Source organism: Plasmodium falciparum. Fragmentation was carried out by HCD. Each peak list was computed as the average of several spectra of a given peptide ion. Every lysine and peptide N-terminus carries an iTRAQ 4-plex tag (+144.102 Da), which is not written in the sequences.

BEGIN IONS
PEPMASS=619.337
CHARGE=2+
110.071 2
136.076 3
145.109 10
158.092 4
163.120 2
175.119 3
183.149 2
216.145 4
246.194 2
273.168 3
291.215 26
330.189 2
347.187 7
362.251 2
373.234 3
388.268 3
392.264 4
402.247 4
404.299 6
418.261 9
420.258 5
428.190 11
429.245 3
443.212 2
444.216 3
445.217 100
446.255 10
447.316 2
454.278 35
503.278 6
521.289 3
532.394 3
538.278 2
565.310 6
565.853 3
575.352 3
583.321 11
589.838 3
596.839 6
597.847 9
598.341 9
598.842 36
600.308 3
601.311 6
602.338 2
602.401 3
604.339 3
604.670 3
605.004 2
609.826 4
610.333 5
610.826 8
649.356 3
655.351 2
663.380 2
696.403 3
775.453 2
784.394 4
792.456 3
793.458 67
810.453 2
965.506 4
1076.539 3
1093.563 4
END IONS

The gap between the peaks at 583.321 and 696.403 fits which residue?
The separation is 113.082, consistent with leucine or isoleucine (L/I) at residue mass 113.084.

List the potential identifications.
- QGDPLEYK	0.99

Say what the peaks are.
136.08 (imm Y), 145.11 (whole tag), 273.17 (b1+), 291.22 (y1+), 330.19 (b2+), 428.19 (b3-NH3+), 445.22 (b3+), 454.28 (y2+), 565.31 (y3-H2O+), 583.32 (y3+), 610.33 (prec-H2O++), 610.83 (prec-NH3++), 655.35 (b5+), 696.40 (y4+), 775.45 (y5-H2O+), 784.39 (b6+), 793.46 (y5+), 965.51 (y7+)

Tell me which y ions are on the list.
y1, y2, y3, y4, y5 and y7.

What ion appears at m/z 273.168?
m/z 273.168, ion b1+, the first residue (Q), charge 1+.

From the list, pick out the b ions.
b1, b2, b3, b5 and b6.